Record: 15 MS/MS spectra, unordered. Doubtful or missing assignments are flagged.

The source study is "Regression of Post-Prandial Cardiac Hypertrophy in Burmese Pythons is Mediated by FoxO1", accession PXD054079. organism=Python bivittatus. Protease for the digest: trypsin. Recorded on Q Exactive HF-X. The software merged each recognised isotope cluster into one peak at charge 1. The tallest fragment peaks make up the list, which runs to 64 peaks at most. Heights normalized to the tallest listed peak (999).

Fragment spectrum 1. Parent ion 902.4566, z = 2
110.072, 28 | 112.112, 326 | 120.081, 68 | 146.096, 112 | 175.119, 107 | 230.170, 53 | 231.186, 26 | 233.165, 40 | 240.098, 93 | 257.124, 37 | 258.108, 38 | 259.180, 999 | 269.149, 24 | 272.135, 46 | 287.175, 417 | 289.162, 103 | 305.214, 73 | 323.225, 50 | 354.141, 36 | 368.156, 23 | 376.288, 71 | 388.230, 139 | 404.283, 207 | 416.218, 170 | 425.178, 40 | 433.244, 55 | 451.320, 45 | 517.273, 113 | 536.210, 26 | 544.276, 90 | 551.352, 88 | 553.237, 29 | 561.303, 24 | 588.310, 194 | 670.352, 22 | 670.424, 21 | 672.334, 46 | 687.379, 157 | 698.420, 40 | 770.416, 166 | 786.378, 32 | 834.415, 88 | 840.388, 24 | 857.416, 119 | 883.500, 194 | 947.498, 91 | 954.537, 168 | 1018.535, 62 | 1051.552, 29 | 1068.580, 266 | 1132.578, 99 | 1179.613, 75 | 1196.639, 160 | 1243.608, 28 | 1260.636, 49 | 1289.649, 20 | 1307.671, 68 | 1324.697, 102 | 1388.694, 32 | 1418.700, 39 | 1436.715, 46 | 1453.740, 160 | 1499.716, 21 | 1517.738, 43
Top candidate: unknown

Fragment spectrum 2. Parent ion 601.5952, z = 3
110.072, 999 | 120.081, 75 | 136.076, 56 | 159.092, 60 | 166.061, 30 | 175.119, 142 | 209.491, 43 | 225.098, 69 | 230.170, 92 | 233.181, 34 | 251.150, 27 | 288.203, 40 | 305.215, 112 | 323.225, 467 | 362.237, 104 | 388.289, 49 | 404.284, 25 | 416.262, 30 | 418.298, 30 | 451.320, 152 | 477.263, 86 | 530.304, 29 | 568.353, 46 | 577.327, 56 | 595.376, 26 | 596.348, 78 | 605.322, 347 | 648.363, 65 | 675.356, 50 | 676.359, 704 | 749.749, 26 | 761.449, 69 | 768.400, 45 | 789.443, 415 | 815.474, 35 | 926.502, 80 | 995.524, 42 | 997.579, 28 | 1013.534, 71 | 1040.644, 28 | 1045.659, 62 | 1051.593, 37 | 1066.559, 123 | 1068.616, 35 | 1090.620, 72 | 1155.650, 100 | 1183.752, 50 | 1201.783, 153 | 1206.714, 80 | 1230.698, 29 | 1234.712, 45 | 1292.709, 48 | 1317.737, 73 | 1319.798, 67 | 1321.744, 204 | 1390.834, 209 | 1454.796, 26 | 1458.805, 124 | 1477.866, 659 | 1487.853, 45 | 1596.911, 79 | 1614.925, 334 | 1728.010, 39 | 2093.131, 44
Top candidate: unknown

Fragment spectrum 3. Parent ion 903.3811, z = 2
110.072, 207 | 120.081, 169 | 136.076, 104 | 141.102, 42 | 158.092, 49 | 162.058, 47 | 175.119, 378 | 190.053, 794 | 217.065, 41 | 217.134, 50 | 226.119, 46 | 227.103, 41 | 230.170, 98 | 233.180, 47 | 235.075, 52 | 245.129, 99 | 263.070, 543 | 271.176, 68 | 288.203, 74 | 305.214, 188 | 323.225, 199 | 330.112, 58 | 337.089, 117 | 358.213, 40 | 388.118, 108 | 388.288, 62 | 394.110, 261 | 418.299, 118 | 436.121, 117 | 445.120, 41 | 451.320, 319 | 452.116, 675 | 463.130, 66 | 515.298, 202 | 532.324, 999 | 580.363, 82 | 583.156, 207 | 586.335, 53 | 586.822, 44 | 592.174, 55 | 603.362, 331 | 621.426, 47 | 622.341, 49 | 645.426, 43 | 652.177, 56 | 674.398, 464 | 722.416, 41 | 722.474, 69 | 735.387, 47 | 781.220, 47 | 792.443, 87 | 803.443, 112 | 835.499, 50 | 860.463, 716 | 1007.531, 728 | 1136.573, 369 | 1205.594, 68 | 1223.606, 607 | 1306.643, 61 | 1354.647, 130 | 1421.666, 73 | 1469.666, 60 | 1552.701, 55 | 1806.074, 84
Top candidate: no reliable match

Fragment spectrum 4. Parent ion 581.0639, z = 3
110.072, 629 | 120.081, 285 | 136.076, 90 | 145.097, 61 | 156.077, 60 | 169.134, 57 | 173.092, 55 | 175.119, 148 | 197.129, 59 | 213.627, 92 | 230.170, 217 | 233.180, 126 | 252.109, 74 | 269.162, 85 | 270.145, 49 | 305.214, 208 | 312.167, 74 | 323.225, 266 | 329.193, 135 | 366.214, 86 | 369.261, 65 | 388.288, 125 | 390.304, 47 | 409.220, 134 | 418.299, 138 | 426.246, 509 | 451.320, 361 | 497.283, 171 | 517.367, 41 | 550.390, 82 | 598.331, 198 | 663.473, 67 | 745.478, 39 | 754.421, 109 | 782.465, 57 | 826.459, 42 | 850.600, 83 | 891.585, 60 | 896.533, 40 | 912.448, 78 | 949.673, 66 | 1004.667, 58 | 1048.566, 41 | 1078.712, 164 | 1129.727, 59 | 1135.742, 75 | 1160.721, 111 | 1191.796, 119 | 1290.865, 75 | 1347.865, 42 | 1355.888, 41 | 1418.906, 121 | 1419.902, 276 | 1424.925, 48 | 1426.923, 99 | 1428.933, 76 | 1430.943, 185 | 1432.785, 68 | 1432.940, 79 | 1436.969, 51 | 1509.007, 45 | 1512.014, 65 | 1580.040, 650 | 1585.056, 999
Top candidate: (tmtpro)-LK(tmtpro)EVLVK(tmtpro)
P(correct): 70%
Not ruled out: none in contention
Explained peaks: 451.320 (y1); 550.390 (y2); 663.473 (y3); 891.585 (y5); 418.299 (b1); 850.600 (b2); 1078.712 (b4); 1191.796 (b5); 1290.865 (b6); 390.304 (a1); 305.214 (tag ion)

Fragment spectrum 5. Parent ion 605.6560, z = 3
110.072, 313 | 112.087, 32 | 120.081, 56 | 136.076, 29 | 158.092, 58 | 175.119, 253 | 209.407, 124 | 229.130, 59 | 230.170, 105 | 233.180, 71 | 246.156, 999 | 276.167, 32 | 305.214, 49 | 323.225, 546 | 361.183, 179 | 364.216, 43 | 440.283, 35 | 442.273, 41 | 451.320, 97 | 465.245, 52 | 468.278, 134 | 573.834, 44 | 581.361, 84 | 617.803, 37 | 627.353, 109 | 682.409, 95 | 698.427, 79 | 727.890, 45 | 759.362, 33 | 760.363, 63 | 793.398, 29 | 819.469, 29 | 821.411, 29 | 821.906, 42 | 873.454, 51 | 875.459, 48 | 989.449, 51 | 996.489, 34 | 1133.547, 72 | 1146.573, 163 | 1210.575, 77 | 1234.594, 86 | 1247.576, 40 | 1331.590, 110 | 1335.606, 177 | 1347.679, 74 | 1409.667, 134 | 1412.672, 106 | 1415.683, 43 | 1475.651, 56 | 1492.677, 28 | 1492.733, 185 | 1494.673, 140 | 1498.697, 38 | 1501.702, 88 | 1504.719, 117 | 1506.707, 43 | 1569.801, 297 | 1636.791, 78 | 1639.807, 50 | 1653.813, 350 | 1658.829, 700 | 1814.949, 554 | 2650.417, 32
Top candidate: unidentified

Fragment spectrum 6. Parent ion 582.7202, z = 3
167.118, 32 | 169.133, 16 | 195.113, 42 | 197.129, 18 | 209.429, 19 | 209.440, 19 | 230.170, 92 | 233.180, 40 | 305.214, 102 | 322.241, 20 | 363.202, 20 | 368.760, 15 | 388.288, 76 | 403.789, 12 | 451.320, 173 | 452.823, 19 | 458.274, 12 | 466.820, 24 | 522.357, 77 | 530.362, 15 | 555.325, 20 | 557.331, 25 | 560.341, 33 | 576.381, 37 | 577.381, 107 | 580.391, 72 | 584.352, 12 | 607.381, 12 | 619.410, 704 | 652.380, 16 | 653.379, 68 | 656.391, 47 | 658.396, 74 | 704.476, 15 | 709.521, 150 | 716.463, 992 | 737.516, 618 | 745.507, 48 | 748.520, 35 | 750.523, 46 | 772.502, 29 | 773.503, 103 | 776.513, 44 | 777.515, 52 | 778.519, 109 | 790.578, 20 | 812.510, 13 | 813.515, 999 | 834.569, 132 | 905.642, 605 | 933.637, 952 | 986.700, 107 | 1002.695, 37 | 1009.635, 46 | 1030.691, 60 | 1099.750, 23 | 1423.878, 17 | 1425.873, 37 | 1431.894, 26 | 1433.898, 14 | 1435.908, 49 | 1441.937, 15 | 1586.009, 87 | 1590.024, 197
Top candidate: (tmtpro)-K(tmtpro)PVPPPAK(tmtpro)
P(correct): 98%
Not ruled out: none in contention
Molecular formula: C64[13C]21H143N13[15N]6O18 | Intensity explained: 75% | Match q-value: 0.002
Explained peaks: 451.320 (y1); 522.357 (y2); 619.410 (y3); 716.463 (y4); 813.515 (y5); 1009.635 (y7); 737.516 (b1); 834.569 (b2); 933.637 (b3); 1030.691 (b4); 709.521 (a1); 905.642 (a3); 1002.695 (a4); 167.118 (internal-PP-28); 169.133 (internal-PV-28); 195.113 (internal-PP); 197.129 (internal-PV); 363.202 (internal-PPPA); 305.214 (tag ion)

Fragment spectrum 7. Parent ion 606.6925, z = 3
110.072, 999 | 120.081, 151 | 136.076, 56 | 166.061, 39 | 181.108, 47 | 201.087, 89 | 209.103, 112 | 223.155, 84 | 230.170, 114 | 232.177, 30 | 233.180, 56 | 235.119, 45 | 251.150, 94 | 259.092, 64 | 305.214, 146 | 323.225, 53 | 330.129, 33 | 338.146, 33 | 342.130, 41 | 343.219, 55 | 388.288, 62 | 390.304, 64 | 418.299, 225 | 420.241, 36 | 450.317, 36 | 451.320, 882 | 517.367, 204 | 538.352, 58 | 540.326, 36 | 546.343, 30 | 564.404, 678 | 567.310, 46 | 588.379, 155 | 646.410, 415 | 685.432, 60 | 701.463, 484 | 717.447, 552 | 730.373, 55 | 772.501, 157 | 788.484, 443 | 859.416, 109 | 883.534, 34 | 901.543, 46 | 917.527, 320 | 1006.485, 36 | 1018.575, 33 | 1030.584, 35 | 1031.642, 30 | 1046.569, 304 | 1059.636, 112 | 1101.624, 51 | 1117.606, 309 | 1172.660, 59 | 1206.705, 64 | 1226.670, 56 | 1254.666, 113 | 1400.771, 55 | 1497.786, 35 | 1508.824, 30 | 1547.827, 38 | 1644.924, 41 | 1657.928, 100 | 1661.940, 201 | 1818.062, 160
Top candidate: not identified

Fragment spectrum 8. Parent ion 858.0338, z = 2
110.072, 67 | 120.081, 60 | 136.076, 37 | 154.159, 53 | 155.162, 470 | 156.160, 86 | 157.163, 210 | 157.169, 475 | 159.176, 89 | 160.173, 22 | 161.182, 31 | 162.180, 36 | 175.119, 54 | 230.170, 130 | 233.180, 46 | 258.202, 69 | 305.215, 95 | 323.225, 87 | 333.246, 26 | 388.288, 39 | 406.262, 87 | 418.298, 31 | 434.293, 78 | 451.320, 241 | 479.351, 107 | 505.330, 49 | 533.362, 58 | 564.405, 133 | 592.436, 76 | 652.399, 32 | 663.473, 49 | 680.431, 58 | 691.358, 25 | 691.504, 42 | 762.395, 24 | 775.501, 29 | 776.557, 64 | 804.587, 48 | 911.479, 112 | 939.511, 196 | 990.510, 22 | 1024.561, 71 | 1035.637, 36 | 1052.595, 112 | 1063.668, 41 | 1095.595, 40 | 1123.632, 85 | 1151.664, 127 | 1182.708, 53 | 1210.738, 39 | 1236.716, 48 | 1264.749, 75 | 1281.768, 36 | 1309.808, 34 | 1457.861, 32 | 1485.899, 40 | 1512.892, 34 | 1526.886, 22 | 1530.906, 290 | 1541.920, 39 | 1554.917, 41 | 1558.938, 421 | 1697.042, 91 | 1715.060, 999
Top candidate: (tmtpro)-LYQTELVLK(tmtpro)
P(correct): 25%
Not ruled out: (tmtpro)-LYQTEVLLK(tmtpro) - 20%
The order of two neighbouring residues is in doubt.
Explained peaks (best match): 451.320 (y1); 564.405 (y2); 663.473 (y3); 776.557 (y4); 418.298 (b1); 939.511 (b5); 1052.595 (b6); 1151.664 (b7); 1264.749 (b8); 434.293 (y1-17); 1715.060 (p); 136.076 (imm Y); 305.215 (tag ion)

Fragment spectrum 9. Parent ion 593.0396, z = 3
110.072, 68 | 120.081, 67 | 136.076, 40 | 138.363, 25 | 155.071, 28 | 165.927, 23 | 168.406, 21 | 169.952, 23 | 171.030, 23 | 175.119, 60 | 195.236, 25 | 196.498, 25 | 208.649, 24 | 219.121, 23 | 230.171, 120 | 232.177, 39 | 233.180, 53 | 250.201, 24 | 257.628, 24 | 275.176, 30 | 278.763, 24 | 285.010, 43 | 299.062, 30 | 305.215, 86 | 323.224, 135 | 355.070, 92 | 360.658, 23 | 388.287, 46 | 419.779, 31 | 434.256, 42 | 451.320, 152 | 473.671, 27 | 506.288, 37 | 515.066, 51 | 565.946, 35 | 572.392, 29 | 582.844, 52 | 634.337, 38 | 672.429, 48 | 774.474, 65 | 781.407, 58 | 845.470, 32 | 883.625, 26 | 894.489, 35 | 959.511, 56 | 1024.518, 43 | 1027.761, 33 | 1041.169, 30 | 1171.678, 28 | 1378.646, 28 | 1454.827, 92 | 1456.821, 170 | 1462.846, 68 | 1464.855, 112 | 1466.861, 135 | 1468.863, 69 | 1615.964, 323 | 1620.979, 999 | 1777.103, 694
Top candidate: (tmtpro)-EIM(ox)SLK(tmtpro)K(tmtpro)
P(correct): 50%
Not ruled out: none in contention
Explained peaks: 451.320 (y1); 883.625 (y2); 672.429 (y6(2+)); 434.256 (b1); 781.407 (b4); 894.489 (b5); 1777.103 (p); 305.215 (tag ion)

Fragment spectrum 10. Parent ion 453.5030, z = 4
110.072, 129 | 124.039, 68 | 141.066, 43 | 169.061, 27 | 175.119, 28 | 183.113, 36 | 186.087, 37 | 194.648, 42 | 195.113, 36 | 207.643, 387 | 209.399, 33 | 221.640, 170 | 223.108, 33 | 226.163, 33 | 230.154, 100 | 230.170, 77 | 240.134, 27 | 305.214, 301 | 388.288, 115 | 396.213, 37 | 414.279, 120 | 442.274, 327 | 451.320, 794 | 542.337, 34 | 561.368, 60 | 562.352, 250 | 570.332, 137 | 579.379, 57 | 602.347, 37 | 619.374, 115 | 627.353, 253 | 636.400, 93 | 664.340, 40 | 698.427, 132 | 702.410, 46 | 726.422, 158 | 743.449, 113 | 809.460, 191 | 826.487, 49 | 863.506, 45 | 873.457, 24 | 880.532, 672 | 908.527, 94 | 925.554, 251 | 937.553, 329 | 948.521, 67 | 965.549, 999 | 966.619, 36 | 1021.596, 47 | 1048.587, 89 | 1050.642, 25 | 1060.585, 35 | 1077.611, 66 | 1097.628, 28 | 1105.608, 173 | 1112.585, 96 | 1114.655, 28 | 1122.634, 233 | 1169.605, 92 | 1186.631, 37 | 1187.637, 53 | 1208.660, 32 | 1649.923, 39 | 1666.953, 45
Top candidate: unknown

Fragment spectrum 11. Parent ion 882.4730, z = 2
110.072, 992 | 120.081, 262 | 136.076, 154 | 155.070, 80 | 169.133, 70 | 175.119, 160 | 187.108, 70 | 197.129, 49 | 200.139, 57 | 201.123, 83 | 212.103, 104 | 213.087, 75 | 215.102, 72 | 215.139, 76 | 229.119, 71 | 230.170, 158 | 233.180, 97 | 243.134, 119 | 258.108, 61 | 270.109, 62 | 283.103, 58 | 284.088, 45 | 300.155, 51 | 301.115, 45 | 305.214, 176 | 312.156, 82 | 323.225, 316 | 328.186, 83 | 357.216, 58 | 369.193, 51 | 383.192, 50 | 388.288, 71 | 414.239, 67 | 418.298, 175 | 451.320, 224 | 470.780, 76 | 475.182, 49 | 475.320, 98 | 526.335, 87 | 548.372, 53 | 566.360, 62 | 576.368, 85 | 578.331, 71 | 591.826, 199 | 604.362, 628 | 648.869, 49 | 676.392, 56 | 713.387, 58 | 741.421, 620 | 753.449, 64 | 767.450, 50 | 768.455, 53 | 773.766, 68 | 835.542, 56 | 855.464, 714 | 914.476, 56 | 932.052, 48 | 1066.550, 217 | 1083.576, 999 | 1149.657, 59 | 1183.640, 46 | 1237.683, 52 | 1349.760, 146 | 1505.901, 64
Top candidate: no reliable match

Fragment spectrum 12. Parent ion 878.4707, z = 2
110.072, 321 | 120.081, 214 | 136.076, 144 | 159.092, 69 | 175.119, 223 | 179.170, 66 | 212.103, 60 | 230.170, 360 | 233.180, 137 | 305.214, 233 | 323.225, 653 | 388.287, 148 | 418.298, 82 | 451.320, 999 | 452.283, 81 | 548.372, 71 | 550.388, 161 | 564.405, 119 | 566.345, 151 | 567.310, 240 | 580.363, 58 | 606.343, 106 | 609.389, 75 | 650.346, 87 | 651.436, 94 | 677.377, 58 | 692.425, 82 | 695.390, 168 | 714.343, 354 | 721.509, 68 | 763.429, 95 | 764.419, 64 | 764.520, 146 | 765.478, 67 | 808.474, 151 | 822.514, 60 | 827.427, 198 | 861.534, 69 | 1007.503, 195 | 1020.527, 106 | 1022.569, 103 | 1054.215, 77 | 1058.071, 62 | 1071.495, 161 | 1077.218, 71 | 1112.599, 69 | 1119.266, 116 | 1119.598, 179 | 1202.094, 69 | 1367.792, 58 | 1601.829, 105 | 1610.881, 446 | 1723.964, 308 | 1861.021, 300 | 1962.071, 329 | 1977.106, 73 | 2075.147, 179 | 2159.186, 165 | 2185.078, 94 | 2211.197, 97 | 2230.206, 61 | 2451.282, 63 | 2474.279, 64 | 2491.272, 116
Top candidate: unidentified

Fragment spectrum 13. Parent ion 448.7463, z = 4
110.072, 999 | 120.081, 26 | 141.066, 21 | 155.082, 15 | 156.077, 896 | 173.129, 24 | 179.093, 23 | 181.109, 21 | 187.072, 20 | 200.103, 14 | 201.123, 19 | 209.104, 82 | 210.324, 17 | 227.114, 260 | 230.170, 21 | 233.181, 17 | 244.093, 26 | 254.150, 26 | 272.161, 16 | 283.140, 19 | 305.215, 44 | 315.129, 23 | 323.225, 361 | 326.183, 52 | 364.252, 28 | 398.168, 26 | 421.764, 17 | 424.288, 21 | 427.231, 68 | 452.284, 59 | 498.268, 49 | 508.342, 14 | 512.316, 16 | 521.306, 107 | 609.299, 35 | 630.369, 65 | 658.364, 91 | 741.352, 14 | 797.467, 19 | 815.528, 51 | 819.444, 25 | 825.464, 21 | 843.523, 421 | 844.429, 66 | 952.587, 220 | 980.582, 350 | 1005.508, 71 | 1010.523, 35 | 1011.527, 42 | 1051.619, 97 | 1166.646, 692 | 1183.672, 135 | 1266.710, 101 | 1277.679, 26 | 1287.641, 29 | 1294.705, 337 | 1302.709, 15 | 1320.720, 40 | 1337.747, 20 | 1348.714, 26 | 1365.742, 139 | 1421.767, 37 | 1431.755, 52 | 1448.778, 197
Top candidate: unassigned

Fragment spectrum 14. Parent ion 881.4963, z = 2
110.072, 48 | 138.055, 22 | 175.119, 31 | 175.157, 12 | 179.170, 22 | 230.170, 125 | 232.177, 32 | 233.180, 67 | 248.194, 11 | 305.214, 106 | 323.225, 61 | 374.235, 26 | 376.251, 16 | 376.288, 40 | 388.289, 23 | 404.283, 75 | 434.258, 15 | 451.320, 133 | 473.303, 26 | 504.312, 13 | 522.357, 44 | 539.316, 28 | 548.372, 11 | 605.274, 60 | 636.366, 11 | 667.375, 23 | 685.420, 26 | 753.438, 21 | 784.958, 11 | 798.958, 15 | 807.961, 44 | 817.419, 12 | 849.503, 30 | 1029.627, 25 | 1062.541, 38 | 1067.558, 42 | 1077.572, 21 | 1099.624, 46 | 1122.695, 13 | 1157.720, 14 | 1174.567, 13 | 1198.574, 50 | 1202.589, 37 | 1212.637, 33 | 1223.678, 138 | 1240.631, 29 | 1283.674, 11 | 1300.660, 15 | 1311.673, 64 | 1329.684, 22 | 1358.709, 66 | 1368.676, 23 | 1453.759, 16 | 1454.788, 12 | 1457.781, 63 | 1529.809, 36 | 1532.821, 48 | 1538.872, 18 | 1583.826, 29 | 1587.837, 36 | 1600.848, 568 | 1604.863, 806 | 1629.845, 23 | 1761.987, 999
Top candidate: no confident match

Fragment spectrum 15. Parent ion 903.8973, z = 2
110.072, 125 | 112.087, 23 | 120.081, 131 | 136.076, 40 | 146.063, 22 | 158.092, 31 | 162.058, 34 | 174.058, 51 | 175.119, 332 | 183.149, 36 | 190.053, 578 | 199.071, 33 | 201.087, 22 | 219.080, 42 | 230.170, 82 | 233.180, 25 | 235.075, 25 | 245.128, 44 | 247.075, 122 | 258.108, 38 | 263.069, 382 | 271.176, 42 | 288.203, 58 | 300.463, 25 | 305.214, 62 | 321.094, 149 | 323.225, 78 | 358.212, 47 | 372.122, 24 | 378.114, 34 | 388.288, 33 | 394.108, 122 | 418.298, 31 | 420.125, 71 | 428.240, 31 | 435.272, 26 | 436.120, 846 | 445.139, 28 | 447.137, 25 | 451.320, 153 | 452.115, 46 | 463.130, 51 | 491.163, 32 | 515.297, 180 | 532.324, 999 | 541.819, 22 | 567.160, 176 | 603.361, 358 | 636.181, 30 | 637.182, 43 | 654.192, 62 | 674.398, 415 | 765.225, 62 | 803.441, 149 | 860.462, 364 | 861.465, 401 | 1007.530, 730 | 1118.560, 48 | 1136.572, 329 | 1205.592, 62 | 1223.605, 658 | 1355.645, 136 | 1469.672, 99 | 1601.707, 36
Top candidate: no confident match